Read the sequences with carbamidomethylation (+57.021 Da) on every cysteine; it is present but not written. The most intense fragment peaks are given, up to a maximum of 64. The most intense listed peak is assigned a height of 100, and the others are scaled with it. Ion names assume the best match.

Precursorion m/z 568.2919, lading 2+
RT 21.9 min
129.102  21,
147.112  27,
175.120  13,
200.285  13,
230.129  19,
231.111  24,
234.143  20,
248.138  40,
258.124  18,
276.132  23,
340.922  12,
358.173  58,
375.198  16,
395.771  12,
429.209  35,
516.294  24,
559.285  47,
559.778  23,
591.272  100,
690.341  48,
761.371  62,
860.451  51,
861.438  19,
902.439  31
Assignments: 147.11 y1 +K; 234.14 y2 +S; 591.27 y6; 690.34 y7 +V; 761.37 y8 +A; 860.45 y9 +V; 276.13 b2 +QF; 375.20 b3 +V; 902.44 b9; 129.10 y1-H2O; 258.12 b2-H2O; 358.17 b3-NH3; 429.21 b4-NH3; 248.14 a2; 559.29 prec-H2O²⁺; 559.78 prec-NH3²⁺
Leading candidate: QFVAVGGQDSK
Chance of being right: 99%
PTMs: none
Elemental formula: C49H78N14O17
Calculated mass: 1134.5669 Da
Explained intensity: 82%
Bonds covered: 6 of 10
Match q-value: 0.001
From protein: Actin-interacting protein 1 (unc-78, Q11176)
Protein positions: 461-471
Protein's organism: Caenorhabditis elegans
Precursor neutral mass: 1134.569 Da

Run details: In terms of species, the sample is from Caenorhabditis elegans. Sample conditions: material: embryos; treatment: heat stress (26 °C); extract: GFP-Trap immunoprecipitation. The peptides result from digestion with trypsin. Instrument: Orbitrap Exploris 480, HCD.